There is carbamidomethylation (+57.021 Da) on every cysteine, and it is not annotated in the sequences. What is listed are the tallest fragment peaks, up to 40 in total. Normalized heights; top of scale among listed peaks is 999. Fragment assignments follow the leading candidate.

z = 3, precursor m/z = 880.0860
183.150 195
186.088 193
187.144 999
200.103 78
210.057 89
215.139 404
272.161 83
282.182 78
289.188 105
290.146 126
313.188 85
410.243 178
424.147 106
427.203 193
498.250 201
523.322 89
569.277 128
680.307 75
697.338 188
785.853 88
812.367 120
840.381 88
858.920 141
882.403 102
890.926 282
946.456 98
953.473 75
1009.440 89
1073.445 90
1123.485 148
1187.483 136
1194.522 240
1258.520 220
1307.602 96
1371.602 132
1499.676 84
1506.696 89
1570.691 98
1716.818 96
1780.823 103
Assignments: 290.146 y2 +DR, 427.203 y3 +H, 498.250 y4 +A, 569.277 y5 +A, 697.338 y6 +Q, 812.367 y7 +D, 1073.445 y9 +NM(+15.99), 1187.483 y10 +N, 1258.520 y11 +A, 1371.602 y12 +I, 1499.676 y13 +Q, 1570.691 y14 +A, 785.853 y14++, 1780.823 y16 +PI, 890.926 y16++, 215.139 b2 +TL, 272.161 b3 +G, 680.307 y6-NH3, 1009.440 y9-CH4SO, 1123.485 y10-CH4SO, 1194.522 y11-CH4SO, 1307.602 y12-CH4SO, 1506.696 y14-CH4SO, 858.920 y16-CH4SO++, 882.403 y16-NH3++, 946.456 y17-NH3++, 840.381 b9-H2O, 187.144 a2, 186.088 internal-GQ, 200.103 internal-AQ, 282.182 internal-PIA, 313.188 internal-IAQ, 410.243 internal-QPIA, 523.322 internal-PIAQI
Top hit: TLGQGDGTQPIAQIANNM(+15.99)DQAAHDR, 99%
Elemental formula: C106H172N36O41S
Monoisotopic mass: 2637.2201 Da
Error: +6.1 ppm
Intensity explained: 89%
Bond coverage: 15 of 24
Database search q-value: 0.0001
Protein's organism: Caenorhabditis elegans
Stretches of unproven order: T1-L2, Q4-Q9, P10-I11, N17-M18, D24-R25

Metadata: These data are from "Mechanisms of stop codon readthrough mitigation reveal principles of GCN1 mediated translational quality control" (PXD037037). Species listed for the study: Caenorhabditis elegans and Homo sapiens. Digestion was done with trypsin. Instrument: Q Exactive HF; fragmentation: HCD.